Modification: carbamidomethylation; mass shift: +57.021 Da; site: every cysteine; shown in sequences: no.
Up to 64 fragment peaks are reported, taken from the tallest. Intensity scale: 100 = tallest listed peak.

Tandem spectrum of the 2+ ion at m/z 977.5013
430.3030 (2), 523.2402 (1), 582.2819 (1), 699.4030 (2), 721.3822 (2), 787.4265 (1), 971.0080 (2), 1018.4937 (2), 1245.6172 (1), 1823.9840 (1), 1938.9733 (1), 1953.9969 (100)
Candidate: MLNYIEQEVIGPDGLIK plus a sodium ion in place of a proton (+21.982 Da), site not determined
Estimated confidence: toss-up, 40%
Next best: another sequence or form, toss-up, 60%
Measured neutral mass: 1952.988 Da
Fragment annotation: 430.3030 = y4; 699.4030 = y7; 1953.9969 = prec

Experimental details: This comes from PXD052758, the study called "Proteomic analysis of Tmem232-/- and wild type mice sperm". Taxonomy: Mus musculus. Proteins were subjected to digestion with trypsin. Instrument of acquisition: timsTOF Pro. Fragment peaks have been charge-reduced to 1+ wherever their charge could be determined.